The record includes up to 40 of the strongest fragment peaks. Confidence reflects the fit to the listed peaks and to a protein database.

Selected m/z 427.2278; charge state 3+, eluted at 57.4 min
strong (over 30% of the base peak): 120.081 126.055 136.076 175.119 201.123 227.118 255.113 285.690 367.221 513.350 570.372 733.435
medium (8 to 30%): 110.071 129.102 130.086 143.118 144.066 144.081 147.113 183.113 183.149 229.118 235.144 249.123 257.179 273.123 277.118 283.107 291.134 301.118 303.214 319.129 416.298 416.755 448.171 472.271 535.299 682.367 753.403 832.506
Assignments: 175.119 y_1+ | 303.214 y_2+ | 416.298 y_3+ | 513.350 y_4+ | 257.179 y_4++ | 570.372 y_5+ | 285.690 y_5++ | 733.435 y_6+ | 367.221 y_6++ | 832.506 y_7+ | 416.755 y_7++ | 319.129 b_2+ | 448.171 b_3+ | 472.271 y_8-H2O++ | 301.118 b_2-H2O+ | 144.066 a_1+ | 291.134 a_2+ | 201.123 internal-EV-CO | 229.118 internal-EV | 249.123 internal-FE-CO | 277.118 internal-FE | 120.081 imm(F) | 136.076 imm(Y)
Best candidate: [Acetyl]-EFEVYGPIKR
Reliability: 0.99
Other contenders: n/a
Mods: acetylation on the N-terminus; Formula: C60H90N14O17; Theoretical neutral mass: 1278.6608 Da; Matched intensity: 70%; Backbone bonds with an ion: 8 of 9; Neutral mass: 1278.662 Da; Order not fixed by the main ion series: E1-F2

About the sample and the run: Species: Homo sapiens. Experimental condition: clinical group: histologically normal; time: adult; material: B cells; extract: SDS-PAGE gel protein fractionation; method: gel fractionation, LTQ Orbitrap Elite; fraction: 12. The protease used was trypsin. Precursors were fragmented using HCD.